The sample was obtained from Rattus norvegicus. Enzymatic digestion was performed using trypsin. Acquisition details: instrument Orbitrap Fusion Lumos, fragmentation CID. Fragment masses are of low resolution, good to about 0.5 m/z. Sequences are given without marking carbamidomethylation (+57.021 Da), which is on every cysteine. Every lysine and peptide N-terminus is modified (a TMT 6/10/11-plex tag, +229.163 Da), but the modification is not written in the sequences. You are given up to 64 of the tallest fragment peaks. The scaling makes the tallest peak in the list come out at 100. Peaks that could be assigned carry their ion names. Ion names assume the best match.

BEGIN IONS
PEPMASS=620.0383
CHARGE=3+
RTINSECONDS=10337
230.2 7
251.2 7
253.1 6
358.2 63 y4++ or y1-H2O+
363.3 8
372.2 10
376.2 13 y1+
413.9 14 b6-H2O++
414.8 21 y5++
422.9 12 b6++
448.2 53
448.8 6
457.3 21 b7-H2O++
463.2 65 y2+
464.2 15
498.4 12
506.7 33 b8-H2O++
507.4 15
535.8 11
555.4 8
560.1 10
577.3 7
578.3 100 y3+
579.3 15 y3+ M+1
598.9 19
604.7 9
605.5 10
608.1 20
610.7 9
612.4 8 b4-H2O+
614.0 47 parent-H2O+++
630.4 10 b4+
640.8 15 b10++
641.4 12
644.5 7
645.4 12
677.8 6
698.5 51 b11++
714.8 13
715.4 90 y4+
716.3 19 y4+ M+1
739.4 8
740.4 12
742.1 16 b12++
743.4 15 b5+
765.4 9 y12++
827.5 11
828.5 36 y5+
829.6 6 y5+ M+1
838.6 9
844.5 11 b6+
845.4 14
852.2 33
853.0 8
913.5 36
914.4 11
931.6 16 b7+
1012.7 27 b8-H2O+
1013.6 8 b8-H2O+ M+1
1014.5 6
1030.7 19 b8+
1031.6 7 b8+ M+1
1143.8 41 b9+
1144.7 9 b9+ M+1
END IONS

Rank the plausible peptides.
VLTSLTSVLHDSK, probability 99%